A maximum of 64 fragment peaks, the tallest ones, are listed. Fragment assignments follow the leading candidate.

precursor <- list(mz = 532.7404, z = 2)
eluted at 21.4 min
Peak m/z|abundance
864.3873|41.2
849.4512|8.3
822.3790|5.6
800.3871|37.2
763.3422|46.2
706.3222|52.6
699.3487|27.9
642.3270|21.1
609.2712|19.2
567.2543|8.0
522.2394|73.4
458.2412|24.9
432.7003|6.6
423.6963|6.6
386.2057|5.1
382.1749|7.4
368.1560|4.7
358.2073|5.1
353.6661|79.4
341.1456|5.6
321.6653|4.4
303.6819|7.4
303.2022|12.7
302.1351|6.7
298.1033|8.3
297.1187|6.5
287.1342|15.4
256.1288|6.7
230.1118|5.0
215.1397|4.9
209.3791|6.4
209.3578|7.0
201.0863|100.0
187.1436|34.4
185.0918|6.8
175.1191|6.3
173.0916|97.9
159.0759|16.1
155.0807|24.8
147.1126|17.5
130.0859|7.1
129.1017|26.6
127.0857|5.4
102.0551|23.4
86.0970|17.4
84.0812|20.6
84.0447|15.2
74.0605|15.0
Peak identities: 74.0605 is imm(T) | 84.0447 is imm(E-H2O) | 84.0812 is imm(K-NH3) | 102.0551 is imm(E) | 127.0857 is GP-CO internal | 129.1017 is y1-H2O | 130.0859 is y1-NH3 | 147.1126 is y1 | 155.0807 is GP internal | 159.0759 is TG internal | 173.0916 is a2 | 185.0918 is PS internal | 201.0863 is b2 | 256.1288 is TGP internal | 302.1351 is b3 | 321.6653 is y6-CH4SO++ | 341.1456 is b4-H2O | 353.6661 is y6++ | 382.1749 is y7++ | 423.6963 is y8-H2O++ | 432.7003 is y8++ | 458.2412 is y4-CH4SO | 522.2394 is y4 | 609.2712 is y5 | 642.3270 is y6-CH4SO | 699.3487 is y7-CH4SO | 706.3222 is y6 | 763.3422 is y7 | 864.3873 is y8
Rank 1: AETGPSPMM[Oxidation]K
Confidence: tentative
Next best: AETGPSPM[Oxidation]MK (tentative)
These differ only in where the modification sits.

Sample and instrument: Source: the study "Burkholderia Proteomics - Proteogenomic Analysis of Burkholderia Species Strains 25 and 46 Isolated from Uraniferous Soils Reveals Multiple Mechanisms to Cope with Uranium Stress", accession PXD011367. The biological material was derived from Burkholderia sp. H5.7(2011). Sample conditions: strain: SRS-46; genome: SAMN08567954; material: cells; treatment: untreated (no uranium); dose: 0 µM uranium; time: 1 day; medium: 4 M medium with 0.04% yeast extract. Digestion: trypsin. Spectrometer: Q Exactive.